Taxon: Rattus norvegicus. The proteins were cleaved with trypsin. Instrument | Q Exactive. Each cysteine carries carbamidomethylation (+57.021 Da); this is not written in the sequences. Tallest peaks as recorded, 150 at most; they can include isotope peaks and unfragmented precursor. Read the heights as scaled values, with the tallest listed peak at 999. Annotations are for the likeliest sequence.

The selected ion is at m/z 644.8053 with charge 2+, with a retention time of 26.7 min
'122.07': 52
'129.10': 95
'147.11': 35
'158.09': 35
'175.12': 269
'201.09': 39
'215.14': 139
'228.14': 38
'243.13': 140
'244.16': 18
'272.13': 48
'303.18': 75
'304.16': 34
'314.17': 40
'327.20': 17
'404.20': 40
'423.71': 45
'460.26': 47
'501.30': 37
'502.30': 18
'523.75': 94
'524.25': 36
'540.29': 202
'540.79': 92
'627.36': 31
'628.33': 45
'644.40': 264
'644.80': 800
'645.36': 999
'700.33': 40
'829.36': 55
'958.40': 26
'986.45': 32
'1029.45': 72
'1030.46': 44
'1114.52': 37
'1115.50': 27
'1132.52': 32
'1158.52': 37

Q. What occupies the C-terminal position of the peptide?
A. It is arginine (R).

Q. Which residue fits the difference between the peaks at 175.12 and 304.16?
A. Gap of 129.04 observed, consistent with residue mass 129.04 for glutamate (E).

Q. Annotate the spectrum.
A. 175.12 y1 | 304.16 y2 | 460.26 y3 | 423.71 y6^2 | 523.75 y8^2 | 243.13 b2 | 314.17 b3 | 700.33 b6 | 829.36 b7 | 1114.52 b9 | 158.09 y1-NH3 | 958.40 y7-NH3 | 1029.45 y8-NH3 | 1158.52 y9-NH3 | 215.14 a2 | 201.09 EA internal | 524.25 y8^2 iso1 | 1030.46 y8-NH3 iso1

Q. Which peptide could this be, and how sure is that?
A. LEAEEQERER (prob. 99%)